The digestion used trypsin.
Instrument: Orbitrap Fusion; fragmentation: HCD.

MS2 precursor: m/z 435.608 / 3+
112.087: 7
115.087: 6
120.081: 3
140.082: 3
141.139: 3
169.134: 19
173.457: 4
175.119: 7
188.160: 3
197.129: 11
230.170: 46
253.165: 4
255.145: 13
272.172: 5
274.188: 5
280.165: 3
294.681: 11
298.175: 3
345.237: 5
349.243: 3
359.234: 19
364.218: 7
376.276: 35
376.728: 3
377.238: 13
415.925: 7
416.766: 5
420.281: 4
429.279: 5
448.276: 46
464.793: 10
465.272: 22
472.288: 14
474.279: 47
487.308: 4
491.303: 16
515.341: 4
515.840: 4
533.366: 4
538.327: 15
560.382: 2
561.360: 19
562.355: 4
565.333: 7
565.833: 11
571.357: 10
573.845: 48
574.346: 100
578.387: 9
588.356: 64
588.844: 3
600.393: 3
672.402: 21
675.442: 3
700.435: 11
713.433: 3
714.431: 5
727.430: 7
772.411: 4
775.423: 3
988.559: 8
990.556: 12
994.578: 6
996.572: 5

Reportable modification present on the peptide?
Yes, the peptide is modified: a TMT 6/10/11-plex tag on the N-terminus and a TMT 6/10/11-plex tag on K7.

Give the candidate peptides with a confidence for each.
[TMT6plex]-FAIRPDK[TMT6plex], probability 99%

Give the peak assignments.
immonium R-NH3 112.09
immonium F 120.08
cleaved tag 230.17
y3++ 294.68
a1 349.24
b4++ 359.23
y4-NH3++ 364.22
y1 376.28
b1 377.24
a2 420.28
b2 448.28
y6++ 464.79
b6++ 465.27
y2-NH3 474.28
y2 491.30
a3 533.37
b3 561.36
y3 588.36
b4-NH3 700.44
y4-NH3 727.43

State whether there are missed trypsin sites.
None present.